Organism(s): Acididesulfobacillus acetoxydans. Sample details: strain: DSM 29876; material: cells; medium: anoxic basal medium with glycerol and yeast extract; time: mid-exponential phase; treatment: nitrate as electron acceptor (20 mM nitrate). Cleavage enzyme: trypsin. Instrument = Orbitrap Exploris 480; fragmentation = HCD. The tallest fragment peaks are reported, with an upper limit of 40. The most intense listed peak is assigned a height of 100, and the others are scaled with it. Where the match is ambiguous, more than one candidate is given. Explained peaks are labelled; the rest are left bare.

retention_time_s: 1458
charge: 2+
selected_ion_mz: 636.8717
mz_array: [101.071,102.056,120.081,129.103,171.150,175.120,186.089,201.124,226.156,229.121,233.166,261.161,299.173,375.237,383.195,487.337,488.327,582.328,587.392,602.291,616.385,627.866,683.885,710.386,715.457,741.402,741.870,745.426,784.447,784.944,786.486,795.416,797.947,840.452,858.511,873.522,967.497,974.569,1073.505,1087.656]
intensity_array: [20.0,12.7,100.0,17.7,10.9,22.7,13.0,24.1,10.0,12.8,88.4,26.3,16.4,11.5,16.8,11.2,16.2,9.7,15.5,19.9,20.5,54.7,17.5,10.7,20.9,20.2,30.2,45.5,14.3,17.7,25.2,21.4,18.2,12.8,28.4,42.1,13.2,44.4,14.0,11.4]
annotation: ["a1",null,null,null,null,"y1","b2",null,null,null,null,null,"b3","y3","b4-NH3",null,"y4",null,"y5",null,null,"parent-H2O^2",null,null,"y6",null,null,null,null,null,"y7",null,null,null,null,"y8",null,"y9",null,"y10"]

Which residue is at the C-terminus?
Arginine (R)

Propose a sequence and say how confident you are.
QGLTSAQVLLSR
Probability: 99%

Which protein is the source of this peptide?
Glutamate 5-kinase (proB, A0A8S0WYT8), residues 95 to 106.

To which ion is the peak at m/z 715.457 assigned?
That's y6 at m/z 715.457, in other words the last 6 residues (QVLLSR), charge 1+.

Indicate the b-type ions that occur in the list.
b2 and b3.